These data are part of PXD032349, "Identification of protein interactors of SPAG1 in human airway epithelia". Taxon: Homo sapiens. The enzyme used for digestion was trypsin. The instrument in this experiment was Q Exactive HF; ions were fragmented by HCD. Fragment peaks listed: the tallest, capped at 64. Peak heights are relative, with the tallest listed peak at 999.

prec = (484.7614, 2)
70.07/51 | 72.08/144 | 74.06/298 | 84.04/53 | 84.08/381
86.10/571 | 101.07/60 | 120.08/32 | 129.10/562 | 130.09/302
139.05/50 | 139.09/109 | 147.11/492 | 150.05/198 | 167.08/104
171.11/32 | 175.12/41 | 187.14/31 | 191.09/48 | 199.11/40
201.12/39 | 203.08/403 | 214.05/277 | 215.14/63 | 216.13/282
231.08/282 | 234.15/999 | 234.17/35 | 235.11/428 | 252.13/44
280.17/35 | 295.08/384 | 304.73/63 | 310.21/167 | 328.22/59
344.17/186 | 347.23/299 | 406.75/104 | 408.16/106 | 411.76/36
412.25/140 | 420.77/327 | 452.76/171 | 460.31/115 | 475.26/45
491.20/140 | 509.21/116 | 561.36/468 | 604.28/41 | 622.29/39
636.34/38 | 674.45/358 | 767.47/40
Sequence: M(+15.99)M(+15.99)LTLISK
Probability: 99%
Modified residues: oxidation on M1 and oxidation on M2 | Elemental formula: C41H77N9O13S2 | Calculated monoisotopic mass: 967.5082 Da | Precursor neutral mass: 967.508 Da
Marked peaks:
70.07/51 "?" | 72.08/144 "?" | 74.06/298 "T immonium" | 84.04/53 "?" | 84.08/381 "K-17 immonium"
86.10/571 "L/I immonium" | 101.07/60 "?" | 120.08/32 "?" | 129.10/562 "y1-18" | 130.09/302 "y1-17"
139.05/50 "?" | 139.09/109 "?" | 147.11/492 "y1" | 150.05/198 "?" | 167.08/104 "?"
171.11/32 "?" | 175.12/41 "?" | 187.14/31 "internal LT-28" | 191.09/48 "?" | 199.11/40 "?"
201.12/39 "internal IS" | 203.08/403 "?" | 214.05/277 "?" | 215.14/63 "internal LT" | 216.13/282 "y2-18"
231.08/282 "b2-64" | 234.15/999 "y2" | 234.17/35 "?" | 235.11/428 "?" | 252.13/44 "?"
280.17/35 "?" | 295.08/384 "b2" | 304.73/63 "?" | 310.21/167 "internal LTL-18" | 328.22/59 "internal LTL"
344.17/186 "b3-64" | 347.23/299 "y3" | 406.75/104 "?" | 408.16/106 "b3" | 411.76/36 "?"
412.25/140 "?" | 420.77/327 "?" | 452.76/171 "parent-64^2" | 460.31/115 "y4" | 475.26/45 "?"
491.20/140 "b4-18" | 509.21/116 "b4" | 561.36/468 "y5" | 604.28/41 "b5-18" | 622.29/39 "b5"
636.34/38 "?" | 674.45/358 "y6" | 767.47/40 "?"